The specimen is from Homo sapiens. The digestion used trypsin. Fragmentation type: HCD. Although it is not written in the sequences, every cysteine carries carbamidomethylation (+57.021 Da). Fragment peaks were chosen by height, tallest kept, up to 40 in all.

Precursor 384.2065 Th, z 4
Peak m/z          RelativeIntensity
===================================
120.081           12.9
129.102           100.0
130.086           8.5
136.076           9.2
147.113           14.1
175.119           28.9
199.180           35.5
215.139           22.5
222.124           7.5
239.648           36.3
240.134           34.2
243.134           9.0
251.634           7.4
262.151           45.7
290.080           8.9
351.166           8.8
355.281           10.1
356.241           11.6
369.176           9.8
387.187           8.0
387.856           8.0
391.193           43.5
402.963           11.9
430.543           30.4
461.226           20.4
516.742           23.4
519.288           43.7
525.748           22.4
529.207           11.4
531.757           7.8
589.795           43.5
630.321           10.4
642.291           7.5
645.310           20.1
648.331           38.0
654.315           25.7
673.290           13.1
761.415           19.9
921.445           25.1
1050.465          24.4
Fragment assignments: 175.119 y_1 +R | 262.151 y_2 +S | 391.193 y_3 +E | 519.288 y_4 +K | 648.331 y_5 +E | 761.415 y_6 +L | 921.445 y_7 +C | 461.226 y_7++ | 525.748 y_8++ +E | 589.795 y_9++ +K | 654.315 y_10++ +E | 251.634 y_4-NH3++ | 630.321 y_5-H2O | 516.742 y_8-H2O++ | 645.310 y_10-H2O++ | 199.180 a_2 | 215.139 int(IE-CO) | 243.134 int(IE) | 290.080 int(EC) | 369.176 int(EKE-H2O) | 387.187 int(EKE)
Suggested sequence: LIEKECLEKESR
Match confidence: 99%
Formula: C64H112N18O23S
Monoisotopic mass: 1532.7868 Da
Error: +6.5 ppm
Protein: SURP and G-patch domain-containing protein 2 (SUGP2, Q8IX01)
Protein positions: 178-189